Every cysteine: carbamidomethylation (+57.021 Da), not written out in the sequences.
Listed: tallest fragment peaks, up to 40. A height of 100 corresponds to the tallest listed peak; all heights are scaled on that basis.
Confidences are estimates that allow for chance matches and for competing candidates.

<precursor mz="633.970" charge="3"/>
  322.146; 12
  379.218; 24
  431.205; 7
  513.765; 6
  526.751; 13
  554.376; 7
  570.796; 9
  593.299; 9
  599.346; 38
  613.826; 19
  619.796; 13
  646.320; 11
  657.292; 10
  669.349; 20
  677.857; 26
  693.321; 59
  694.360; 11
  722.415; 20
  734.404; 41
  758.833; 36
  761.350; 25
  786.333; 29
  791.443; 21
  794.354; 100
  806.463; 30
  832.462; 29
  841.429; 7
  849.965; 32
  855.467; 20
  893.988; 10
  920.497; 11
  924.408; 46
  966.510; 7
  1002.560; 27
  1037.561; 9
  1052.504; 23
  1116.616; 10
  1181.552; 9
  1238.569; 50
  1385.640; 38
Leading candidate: AGAIAMFGEKYDENEVR 99%
PTMs: none
Monoisotopic mass: 1898.8833 Da
Intensity explained: 46%
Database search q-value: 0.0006
Measured neutral mass: 1898.888 Da
Explained peaks:
526.751	y8++
619.796	y10++
646.320	y5
693.321	y11++
758.833	y12++
761.350	y6
794.354	y13++
924.408	y7
1052.504	y8
1181.552	y9
1238.569	y10
1385.640	y11

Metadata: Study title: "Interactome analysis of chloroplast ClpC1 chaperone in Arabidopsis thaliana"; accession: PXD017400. Origin (species): Arabidopsis thaliana. The sample: material: rosette leaf, StrepTactin affinity eluate. Cleaved with trypsin. Run on Q Exactive.